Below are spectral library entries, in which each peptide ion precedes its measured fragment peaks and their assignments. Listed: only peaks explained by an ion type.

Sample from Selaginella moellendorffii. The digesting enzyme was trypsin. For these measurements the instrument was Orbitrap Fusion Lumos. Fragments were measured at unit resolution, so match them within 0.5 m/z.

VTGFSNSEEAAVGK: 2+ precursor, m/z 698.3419
- 1196.82 (37) = y12 iso1,
- 1195.81 (50) = y12,
- 1193.79 (16) = b12 iso1,
- 1192.80 (20) = b12,
- 1175.68 (12) = b12-NH3,
- 1138.89 (18) = y11,
- 1093.70 (13) = b11,
- 1022.64 (10) = b10,
- 1004.88 (8) = b10-H2O,
- 992.73 (36) = y10 iso1,
- 991.77 (66) = y10,
- 951.59 (10) = b9,
- 905.60 (8) = y9 iso1,
- 904.74 (14) = y9,
- 790.66 (11) = y8,
- 689.73 (100) = p-H2O 2+,
- 649.09 (61) = y13 2+,
- 598.56 (29) = y12 2+,
- 589.54 (16) = b6-NH3
Probability: 0.99